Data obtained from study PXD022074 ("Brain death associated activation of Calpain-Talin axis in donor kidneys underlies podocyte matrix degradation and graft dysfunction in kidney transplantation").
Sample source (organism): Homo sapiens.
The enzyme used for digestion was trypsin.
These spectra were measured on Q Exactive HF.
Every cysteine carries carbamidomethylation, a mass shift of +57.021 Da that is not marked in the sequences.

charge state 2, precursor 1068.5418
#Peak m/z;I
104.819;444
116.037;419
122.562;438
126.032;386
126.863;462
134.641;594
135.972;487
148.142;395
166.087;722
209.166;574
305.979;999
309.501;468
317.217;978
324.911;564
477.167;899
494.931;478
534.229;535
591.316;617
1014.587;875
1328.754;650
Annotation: y_3 +GLK (317.22), y_10 (1014.59), y_13 +SNL (1328.75), b_4 (477.17)
Suggested sequence: VM(+15.99)DDIM(+15.99)ASNLNSAVQVVGLK (confidence 60%)
Observed mass: 2135.069 Da